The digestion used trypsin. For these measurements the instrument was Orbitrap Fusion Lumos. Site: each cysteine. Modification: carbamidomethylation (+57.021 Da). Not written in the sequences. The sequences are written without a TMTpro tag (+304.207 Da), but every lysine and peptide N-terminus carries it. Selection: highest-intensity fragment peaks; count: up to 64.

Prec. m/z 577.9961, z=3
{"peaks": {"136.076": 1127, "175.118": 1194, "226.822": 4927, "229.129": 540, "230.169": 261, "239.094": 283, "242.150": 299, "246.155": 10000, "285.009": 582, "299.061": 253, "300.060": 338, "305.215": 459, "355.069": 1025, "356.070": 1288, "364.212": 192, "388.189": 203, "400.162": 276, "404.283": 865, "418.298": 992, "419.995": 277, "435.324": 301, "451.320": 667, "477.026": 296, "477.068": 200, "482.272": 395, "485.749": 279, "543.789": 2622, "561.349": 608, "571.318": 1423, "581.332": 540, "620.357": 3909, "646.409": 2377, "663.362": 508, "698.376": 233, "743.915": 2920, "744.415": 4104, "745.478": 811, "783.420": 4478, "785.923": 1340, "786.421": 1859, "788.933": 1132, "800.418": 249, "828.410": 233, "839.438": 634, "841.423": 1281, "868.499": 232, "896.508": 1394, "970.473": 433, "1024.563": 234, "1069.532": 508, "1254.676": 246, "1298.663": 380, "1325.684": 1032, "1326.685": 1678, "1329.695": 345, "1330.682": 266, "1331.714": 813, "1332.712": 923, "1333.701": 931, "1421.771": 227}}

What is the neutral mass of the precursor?
Taking the proton mass 1.00728 off the m/z and then multiplying by 3 gives 1730.966 Da.

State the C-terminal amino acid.
Arginine, written R.

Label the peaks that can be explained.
{"y1": 175.118, "y2-NH3": 229.129, "y2": 246.155, "whole tag": 305.215, "y6 2+": 364.212, "b1": 418.298, "internal RPLD": 482.272, "y9 2+": 543.789, "y5": 571.318, "b7 2+": 581.332, "b3": 646.409, "b10 2+": 743.915, "b10 2+ iso1": 744.415, "b4": 745.478, "y7-NH3": 839.438, "y8-NH3": 970.473}

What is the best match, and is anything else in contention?
LLDVMERPLDAR, 99%

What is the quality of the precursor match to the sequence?
From the calculated m/z, 577.9964, an error of -0.5 ppm follows.

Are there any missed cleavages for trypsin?
Zero.